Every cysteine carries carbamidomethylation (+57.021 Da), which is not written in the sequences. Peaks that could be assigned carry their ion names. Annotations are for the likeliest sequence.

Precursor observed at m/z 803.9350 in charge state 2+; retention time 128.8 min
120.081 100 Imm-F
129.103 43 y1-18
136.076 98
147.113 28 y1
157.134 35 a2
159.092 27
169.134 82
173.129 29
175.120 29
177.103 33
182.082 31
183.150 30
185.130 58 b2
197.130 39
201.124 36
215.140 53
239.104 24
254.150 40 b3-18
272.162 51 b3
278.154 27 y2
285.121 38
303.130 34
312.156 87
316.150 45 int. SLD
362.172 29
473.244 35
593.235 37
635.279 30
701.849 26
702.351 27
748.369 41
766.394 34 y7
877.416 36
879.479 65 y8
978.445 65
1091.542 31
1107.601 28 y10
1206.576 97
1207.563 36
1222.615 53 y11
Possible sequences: {"IASLDEVLNGGFIMK": "99%"}
Mods: none; Calculated monoisotopic mass: 1605.8436 Da; Intensity explained: 34%; Cleavages seen: 8 of 14; Peptide ends: one end was not made by the enzyme; Residues whose order the peaks leave open: I1-A2, E6-V7, N9-I13

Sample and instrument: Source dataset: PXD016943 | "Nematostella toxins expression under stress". Source species: Nematostella vectensis. Three female polyps per tube frozen in liquid nitrogen, lysed in 8 M urea/400 mM ammonium bicarbonate, centrifuged, BCA assay; 10 µg protein analysed by LC-MS/MS on Q Exactive Plus, label-free quantification, technical triplicates. Digestion enzyme: trypsin. The technique used to fragment the peptides was HCD.